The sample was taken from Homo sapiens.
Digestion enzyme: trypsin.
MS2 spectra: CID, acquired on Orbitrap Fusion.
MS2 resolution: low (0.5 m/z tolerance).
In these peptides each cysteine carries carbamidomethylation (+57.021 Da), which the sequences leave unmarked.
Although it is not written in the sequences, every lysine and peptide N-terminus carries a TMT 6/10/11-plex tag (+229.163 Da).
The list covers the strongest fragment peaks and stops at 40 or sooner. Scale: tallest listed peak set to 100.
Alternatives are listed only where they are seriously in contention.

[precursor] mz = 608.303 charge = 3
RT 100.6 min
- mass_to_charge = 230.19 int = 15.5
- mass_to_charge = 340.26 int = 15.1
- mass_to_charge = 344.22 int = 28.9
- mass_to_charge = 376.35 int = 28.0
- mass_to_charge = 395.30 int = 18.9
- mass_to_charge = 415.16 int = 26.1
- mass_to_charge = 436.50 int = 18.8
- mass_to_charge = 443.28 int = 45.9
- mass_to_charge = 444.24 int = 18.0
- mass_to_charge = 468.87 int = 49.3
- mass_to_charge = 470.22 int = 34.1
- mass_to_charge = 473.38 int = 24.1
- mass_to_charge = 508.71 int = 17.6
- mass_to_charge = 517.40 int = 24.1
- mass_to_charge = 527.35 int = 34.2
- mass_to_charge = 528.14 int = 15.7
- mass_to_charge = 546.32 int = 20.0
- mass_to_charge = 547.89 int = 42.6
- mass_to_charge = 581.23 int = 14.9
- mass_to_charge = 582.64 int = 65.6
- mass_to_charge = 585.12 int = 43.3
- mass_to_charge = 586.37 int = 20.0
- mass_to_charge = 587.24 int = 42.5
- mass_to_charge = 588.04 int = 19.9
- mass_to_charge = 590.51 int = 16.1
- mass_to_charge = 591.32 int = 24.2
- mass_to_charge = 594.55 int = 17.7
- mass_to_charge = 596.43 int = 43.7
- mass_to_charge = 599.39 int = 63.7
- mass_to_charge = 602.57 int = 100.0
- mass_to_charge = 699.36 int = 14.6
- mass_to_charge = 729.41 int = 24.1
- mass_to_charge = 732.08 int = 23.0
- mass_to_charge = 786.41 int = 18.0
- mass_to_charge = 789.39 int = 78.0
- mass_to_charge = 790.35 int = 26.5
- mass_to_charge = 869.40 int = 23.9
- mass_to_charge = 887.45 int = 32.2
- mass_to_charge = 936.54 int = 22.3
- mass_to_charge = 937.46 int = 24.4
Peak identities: 395.30 -> y7^2+ | 468.87 -> y8^2+ | 470.22 -> y4 | 508.71 -> b8-H2O^2+ | 527.35 -> b3 | 546.32 -> b9^2+ | 547.89 -> y10^2+ | 585.12 -> y5 | 596.43 -> y11-H2O^2+ or b4-H2O | 602.57 -> precursor-H2O^3+ | 729.41 -> b5 | 786.41 -> b6 | 789.39 -> y7 | 790.35 -> y7 iso1 | 887.45 -> b7 | 936.54 -> y8
Call: SPISN[Deamidated]GTFGFDGHTR (98%)
Mods: deamidation on N5
Elemental formula: C77[13C]4H120N21[15N]O26
Monoisotopic mass: 1821.8849 Da
Matched intensity: 49%
Cleavages seen: 8 of 14
Protein: Sodium-dependent phosphate transporter 2 (SLC20A2, Q08357)
Taxon: Homo sapiens
Measured neutral mass: 1821.887 Da